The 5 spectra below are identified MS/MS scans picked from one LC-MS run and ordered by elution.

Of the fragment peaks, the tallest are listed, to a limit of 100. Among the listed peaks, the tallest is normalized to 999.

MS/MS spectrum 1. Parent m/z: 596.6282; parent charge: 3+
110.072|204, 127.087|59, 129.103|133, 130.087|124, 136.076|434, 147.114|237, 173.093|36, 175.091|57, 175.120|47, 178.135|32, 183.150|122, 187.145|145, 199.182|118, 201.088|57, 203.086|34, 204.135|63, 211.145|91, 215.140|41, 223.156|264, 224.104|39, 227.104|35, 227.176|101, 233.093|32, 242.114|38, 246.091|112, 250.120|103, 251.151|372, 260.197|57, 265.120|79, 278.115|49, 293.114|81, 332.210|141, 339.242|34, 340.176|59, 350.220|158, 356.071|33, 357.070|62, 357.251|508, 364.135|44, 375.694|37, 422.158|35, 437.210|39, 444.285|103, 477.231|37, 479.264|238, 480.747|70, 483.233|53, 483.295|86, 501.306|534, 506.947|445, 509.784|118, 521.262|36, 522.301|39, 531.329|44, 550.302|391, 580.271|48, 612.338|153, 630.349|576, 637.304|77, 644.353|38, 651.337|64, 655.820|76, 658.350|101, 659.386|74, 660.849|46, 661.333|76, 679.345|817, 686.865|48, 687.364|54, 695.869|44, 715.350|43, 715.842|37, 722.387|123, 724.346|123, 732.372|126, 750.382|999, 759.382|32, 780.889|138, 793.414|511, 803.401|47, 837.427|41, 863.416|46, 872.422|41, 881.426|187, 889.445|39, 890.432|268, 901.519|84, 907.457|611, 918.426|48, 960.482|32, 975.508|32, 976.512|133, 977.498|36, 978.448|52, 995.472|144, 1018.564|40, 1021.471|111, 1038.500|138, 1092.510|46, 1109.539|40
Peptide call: HIVEAEAMNYEGSPIK 99%
Formula: C78H122N20O26S | Precursor error: +3.8 ppm | Matched intensity: 75% | Cleavages seen: 14 of 15 | Protein: Nucleophosmin (NPM1, P06748) | Location: 58-73
Peak identities: 110.07 [imm H] | 129.10 [y1-H2O] | 130.09 [y1-NH3] | 136.08 [imm Y] | 147.11 [y1] | 173.09 [internal EA-CO] | 175.09 [internal AM-CO] | 183.15 [internal PI-CO] | 201.09 [internal EA] | 203.09 [internal AM] | 211.15 [internal PI] | 223.16 [a2] | 224.10 [internal GSP-H2O] | 242.11 [internal GSP] | 246.09 [internal MN] | 250.12 [internal NY-CO] | 251.15 [b2] | 260.20 [y2] | 265.12 [internal YE-CO] | 278.12 [internal NY] | 293.11 [internal YE] | 332.21 [b3-H2O] | 339.24 [y3-H2O] | 340.18 [b6(2+)] | 350.22 [b3] | 357.25 [y3] | 375.69 [b7(2+)] | 444.29 [y4] | 479.26 [b4] | 483.30 [y5-H2O] | 501.31 [y5] | 550.30 [b5] | 612.34 [y6-H2O] | 630.35 [y6] | 661.33 [b6-H2O] | 679.35 [b6] | 722.39 [a7] | 732.37 [b7-H2O] | 750.38 [b7] | 793.41 [y7] | 863.42 [b8-H2O] | 881.43 [b8] | 889.45 [y8-H2O] | 890.43 [y8-NH3] | 907.46 [y8] | 978.45 [b9-NH3] | 995.47 [b9] | 1021.47 [y9-NH3] | 1038.50 [y9] | 1092.51 [y10-NH3] | 1109.54 [y10]

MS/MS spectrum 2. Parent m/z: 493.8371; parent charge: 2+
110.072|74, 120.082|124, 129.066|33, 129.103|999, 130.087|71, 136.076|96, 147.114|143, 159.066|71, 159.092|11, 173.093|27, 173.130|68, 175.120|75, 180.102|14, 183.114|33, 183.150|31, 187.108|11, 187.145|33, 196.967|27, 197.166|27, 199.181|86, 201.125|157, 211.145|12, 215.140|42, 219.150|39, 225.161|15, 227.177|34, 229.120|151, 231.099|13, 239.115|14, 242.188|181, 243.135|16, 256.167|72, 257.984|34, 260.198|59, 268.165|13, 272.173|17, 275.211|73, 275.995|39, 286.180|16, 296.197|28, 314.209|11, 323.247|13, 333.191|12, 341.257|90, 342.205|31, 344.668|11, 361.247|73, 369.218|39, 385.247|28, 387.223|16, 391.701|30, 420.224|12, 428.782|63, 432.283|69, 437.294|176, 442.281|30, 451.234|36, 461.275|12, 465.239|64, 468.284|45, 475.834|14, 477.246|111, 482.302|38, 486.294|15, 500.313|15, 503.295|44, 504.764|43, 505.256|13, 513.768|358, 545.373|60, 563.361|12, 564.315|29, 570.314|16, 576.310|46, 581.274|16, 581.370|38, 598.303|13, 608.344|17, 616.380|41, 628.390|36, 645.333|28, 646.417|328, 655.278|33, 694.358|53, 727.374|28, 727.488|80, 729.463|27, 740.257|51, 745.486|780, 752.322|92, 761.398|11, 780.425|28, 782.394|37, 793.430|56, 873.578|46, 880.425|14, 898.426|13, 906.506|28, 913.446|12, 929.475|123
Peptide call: IKVTLATLK 99%
Formula: C46H87N11O12 | Precursor error: +6.2 ppm | Matched intensity: 48% | Cleavages seen: 8 of 8 | Protein: Nucleophosmin (NPM1, P06748) | Location: 72-80
Peak identities: 129.10 [y1-H2O] | 130.09 [y1-NH3] | 147.11 [y1] | 225.16 [b2-NH3] | 242.19 [b2] | 260.20 [y2] | 268.17 [internal TLA-H2O] | 286.18 [internal TLA] | 296.20 [internal VTL-H2O] | 314.21 [internal VTL] | 323.25 [b3-H2O] | 341.26 [b3] | 361.25 [y3] | 385.25 [internal VTLA] | 387.22 [internal TLAT] | 428.78 [y8-NH3(2+)] | 432.28 [y4] | 437.29 [y8(2+)] | 545.37 [y5] | 646.42 [y6] | 745.49 [y7] | 873.58 [y8]

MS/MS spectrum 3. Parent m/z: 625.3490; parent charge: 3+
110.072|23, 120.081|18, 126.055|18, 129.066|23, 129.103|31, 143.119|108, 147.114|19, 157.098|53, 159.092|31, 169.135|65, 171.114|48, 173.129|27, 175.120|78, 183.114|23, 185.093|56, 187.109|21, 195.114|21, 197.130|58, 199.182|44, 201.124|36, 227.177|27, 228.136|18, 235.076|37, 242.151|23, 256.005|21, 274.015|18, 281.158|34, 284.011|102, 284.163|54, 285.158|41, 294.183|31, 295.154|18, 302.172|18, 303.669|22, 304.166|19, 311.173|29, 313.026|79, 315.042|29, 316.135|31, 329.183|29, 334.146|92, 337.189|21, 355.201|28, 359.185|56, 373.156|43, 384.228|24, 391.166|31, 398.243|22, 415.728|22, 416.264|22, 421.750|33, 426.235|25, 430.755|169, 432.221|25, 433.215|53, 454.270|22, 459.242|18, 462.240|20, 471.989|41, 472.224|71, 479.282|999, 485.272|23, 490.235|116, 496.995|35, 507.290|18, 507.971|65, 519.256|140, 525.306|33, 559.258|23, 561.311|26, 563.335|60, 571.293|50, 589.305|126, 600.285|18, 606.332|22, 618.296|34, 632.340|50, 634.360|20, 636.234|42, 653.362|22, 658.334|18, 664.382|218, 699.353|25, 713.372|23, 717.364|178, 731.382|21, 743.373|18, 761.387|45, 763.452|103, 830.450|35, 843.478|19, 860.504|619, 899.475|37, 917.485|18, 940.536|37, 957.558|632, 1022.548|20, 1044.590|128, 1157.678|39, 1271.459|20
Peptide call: VSM(+15.99)VGVQLSPPVTFQLR 99%
Formula: C84H140N22O24S | Precursor error: +6.4 ppm | Matched intensity: 74% | Cleavages seen: 14 of 16 | Protein: Nucleoplasmin-2 (NPM2, Q86SE8) | Location: 91-107
Peak identities: 120.08 [imm F] | 129.10 [internal VG-CO] | 157.10 [internal VG] | 169.14 [internal PV-CO] | 173.13 [internal LS-CO] | 175.12 [y1] | 183.11 [internal LS-H2O] | 185.09 [internal SP] | 187.11 [b2] | 195.11 [internal PP] | 197.13 [internal PV] | 201.12 [internal LS] | 228.14 [internal VQ] | 235.08 [internal SM(+15.99)] | 242.15 [internal QL] | 285.16 [internal GVQ] | 294.18 [internal PPV] | 311.17 [internal QLS-H2O] | 316.14 [b3-H2O] | 329.18 [internal QLS] | 334.15 [b3] | 384.23 [internal VGVQ] | 391.17 [internal SM(+15.99)VG] | 398.24 [internal GVQL] | 416.26 [y3] | 421.75 [y7-H2O(2+)] | 426.24 [b5-CH4SO] | 430.76 [y7(2+)] | 433.22 [b4] | 462.24 [a5] | 472.22 [b5-H2O] | 479.28 [y8(2+)] | 490.24 [b5] | 525.31 [b6-CH4SO] | 561.31 [a6] | 563.34 [y4] | 571.29 [b6-H2O] | 589.31 [b6] | 634.36 [y11-H2O(2+)] | 653.36 [b7-CH4SO] | 664.38 [y5] | 699.35 [b7-H2O] | 717.36 [b7] | 763.45 [y6] | 830.45 [b8] | 843.48 [y7-NH3] | 860.50 [y7] | 899.48 [b9-H2O] | 917.49 [b9] | 940.54 [y8-NH3] | 957.56 [y8] | 1044.59 [y9] | 1157.68 [y10]

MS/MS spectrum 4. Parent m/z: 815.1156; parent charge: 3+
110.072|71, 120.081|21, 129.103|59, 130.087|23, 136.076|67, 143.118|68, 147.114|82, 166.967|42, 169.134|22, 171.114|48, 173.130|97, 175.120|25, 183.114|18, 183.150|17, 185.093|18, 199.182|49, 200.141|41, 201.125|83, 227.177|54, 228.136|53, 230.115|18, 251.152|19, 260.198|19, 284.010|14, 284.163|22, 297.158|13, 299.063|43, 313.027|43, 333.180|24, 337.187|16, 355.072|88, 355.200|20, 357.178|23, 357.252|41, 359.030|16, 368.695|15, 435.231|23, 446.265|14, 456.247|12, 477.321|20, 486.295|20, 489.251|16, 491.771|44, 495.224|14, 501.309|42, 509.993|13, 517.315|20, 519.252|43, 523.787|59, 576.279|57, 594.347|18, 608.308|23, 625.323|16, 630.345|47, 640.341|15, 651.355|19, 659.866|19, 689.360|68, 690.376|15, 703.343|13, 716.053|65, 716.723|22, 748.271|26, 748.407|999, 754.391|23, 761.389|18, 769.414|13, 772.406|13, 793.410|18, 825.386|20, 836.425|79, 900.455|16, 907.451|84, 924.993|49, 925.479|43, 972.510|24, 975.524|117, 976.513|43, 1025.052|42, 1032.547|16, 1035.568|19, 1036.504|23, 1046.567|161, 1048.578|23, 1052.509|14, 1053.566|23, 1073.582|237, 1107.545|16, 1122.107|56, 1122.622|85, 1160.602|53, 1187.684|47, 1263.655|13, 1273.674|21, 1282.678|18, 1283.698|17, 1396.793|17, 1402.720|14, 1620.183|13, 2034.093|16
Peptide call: LSPPVTFQLRAGSGPVFLSGQER 99%
Formula: C110H175N31O32 | Precursor error: +9.4 ppm | Matched intensity: 46% | Cleavages seen: 11 of 22 | Protein: Nucleoplasmin-2 (NPM2, Q86SE8) | Location: 98-120
Peak identities: 120.08 [imm F] | 173.13 [a2] | 175.12 [y1] | 183.11 [b2-H2O] | 201.13 [b2] | 489.25 [y4] | 576.28 [y5] | 608.31 [y12-H2O(2+)] | 689.36 [y6] | 716.05 [y20(3+)] | 748.41 [y21(3+)] | 836.43 [y7] | 924.99 [y17(2+)] | 975.52 [y18(2+)] | 1025.05 [y19(2+)] | 1032.55 [y9] | 1073.58 [y20(2+)] | 1122.11 [y21(2+)] | 1122.62 [b10-NH3]

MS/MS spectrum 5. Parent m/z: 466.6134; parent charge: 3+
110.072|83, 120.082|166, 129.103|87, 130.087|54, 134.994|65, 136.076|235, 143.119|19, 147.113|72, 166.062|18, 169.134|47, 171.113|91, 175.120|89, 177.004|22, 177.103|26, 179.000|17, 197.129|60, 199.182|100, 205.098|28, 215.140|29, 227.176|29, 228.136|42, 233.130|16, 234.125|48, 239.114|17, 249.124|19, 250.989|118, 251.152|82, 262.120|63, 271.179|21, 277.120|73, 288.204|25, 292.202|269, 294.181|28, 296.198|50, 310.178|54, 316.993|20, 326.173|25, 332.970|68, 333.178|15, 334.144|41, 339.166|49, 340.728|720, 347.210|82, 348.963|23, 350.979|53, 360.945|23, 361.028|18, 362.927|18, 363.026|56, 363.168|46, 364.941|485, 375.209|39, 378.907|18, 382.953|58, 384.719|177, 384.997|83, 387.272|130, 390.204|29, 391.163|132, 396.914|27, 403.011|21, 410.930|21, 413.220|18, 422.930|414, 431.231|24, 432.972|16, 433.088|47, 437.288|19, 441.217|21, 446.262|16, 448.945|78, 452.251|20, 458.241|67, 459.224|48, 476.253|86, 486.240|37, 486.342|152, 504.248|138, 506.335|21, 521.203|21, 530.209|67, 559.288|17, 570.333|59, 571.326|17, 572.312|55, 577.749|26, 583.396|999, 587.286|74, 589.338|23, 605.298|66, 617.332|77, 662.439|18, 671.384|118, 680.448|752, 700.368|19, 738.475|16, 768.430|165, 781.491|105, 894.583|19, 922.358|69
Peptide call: LGGFEITPPVVLR 99%
Formula: C66H108N16O17 | Precursor error: +7.5 ppm | Matched intensity: 53% | Cleavages seen: 10 of 12 | Protein: Nucleophosmin (NPM1, P06748) | Location: 89-101
Peak identities: 120.08 [imm F] | 143.12 [a2] | 169.13 [internal PV-CO] | 171.11 [b2] | 175.12 [y1] | 177.10 [internal GF-CO] | 197.13 [internal PV] | 205.10 [internal GF] | 215.14 [internal IT] | 228.14 [b3] | 249.12 [internal FE-CO] | 262.12 [internal GGF] | 271.18 [y2-NH3] | 277.12 [internal FE] | 288.20 [y2] | 292.20 [y5(2+)] | 294.18 [internal PPV] | 296.20 [internal PVV] | 334.14 [internal GFE] | 340.73 [y6(2+)] | 387.27 [y3] | 390.20 [internal FEI] | 391.16 [internal GGFE] | 476.25 [a5] | 486.24 [b5-H2O] | 486.34 [y4] | 504.25 [b5] | 506.34 [internal PPVVL] | 583.40 [y5] | 589.34 [a6] | 617.33 [b6] | 680.45 [y6] | 700.37 [b7-H2O] | 781.49 [y7] | 894.58 [y8]

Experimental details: Derived from Homo sapiens. Fragmented by HCD.